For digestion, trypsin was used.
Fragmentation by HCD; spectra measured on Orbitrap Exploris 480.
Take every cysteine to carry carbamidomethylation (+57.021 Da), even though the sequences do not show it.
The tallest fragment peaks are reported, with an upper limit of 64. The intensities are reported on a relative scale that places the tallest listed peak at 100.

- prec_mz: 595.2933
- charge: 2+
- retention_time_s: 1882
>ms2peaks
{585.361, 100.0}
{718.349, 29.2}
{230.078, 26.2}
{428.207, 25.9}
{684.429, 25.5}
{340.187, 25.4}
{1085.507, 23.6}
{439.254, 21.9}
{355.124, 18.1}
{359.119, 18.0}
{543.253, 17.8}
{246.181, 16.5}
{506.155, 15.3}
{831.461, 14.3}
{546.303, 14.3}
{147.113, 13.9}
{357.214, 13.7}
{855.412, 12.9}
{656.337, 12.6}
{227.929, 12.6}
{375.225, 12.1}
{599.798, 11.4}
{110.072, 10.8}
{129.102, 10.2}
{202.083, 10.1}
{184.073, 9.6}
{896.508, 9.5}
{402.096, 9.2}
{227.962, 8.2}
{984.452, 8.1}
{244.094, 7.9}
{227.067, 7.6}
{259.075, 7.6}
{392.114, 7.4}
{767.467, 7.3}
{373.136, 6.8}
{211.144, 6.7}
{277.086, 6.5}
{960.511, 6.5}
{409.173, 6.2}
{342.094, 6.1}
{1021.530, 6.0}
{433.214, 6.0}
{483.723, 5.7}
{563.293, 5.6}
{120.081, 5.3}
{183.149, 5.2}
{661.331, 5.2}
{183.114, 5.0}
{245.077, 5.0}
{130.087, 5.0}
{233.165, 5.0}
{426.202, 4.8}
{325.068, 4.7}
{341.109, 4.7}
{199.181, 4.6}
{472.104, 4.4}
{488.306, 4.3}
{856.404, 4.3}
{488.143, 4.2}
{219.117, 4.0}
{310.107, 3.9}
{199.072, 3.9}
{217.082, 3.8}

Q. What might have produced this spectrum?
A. NDEM[+15.9949]VPIEVK - confident, 99%

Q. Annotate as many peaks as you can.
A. [(147.113, "y1"), (246.181, "y2"), (375.225, "y3"), (488.306, "y4"), (585.361, "y5"), (684.429, "y6"), (831.461, "y7"), (960.511, "y8"), (230.078, "b2"), (359.119, "b3"), (506.155, "b4"), (129.102, "y1-H2O"), (130.087, "y1-NH3"), (357.214, "y3-H2O"), (767.467, "y7-CH4SO"), (896.508, "y8-CH4SO"), (341.109, "b3-H2O"), (342.094, "b3-NH3"), (488.143, "b4-H2O"), (202.083, "a2"), (563.293, "parent-CH4SO++"), (340.187, "int PIE"), (392.114, "int DEM[+15.9949]"), (439.254, "int VPIE")]